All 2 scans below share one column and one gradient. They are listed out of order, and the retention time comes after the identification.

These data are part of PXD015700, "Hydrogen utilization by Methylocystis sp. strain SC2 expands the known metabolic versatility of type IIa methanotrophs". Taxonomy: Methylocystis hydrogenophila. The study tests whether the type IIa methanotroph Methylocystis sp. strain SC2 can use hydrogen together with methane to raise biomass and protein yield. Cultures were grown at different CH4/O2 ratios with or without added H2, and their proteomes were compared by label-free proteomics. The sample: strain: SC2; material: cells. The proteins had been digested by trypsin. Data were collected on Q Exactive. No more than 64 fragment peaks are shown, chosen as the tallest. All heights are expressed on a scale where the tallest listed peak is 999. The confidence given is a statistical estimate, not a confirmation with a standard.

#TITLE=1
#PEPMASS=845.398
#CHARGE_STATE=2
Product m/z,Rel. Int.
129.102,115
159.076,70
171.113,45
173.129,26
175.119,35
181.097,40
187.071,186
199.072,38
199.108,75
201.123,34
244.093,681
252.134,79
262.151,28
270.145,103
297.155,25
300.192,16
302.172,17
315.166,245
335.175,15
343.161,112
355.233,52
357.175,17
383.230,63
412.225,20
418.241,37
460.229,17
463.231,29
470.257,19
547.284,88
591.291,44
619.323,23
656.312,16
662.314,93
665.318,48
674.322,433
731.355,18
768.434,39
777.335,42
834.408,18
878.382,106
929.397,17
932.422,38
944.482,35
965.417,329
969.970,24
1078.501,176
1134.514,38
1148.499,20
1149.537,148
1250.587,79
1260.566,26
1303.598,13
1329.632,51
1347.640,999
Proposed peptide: N(deam)AGVPTALSTDDEGVSR
ID confidence: very likely, 95%
Identified fragments:
175.119 → y1
262.151 → y2
418.241 → y4
547.284 → y5
662.314 → y6
777.335 → y7
878.382 → y8
965.417 → y9
1078.501 → y10
1149.537 → y11
1250.587 → y12
1347.640 → y13
674.322 → y13(2+)
187.071 → b2
244.093 → b3
343.161 → b4
1329.632 → y13-H2O
665.318 → y13-H2O(2+)
159.076 → a2
315.166 → a4
171.113 → int PT-CO
173.129 → int LS-CO
181.097 → int PT-H2O
199.108 → int PT
201.123 → int LS
252.134 → int PTA-H2O
270.145 → int PTA
302.172 → int LST
383.230 → int PTAL
470.257 → int PTALS
RT: 50.7 min

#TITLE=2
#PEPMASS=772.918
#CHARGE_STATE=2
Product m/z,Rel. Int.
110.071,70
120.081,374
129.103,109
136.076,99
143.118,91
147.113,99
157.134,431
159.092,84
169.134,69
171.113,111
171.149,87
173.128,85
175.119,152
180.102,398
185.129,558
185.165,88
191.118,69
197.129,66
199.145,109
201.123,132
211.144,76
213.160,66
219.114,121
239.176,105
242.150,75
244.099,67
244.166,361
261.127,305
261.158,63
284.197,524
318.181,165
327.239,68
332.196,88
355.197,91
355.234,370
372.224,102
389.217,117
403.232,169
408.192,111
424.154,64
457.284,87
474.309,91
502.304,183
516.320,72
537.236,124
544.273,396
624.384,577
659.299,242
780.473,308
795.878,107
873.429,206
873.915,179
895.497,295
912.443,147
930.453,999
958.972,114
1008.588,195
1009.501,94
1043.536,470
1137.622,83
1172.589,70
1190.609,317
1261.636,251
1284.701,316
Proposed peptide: AIVAFLGTLN(deam)GDQPK
ID confidence: near certain, 99%
Identified fragments:
147.113 → y1
244.166 → y2
372.224 → y3
544.273 → y5
659.299 → y6
873.429 → y8
930.453 → y9
1043.536 → y10
1190.609 → y11
1261.636 → y12
185.129 → b2
284.197 → b3
355.234 → b4
502.304 → b5
129.103 → y1-H2O
355.197 → y3-NH3
912.443 → y9-H2O
1172.589 → y11-H2O
157.134 → a2
327.239 → a4
474.309 → a5
143.118 → int VA-CO
171.113 → int VA
185.165 → int IV-CO
191.118 → int AF-CO
213.160 → int IV
219.114 → int AF
261.158 → int FL
318.181 → int VAF
332.196 → int AFL
389.217 → int AFLG
120.081 → immonium F
RT: 89.9 min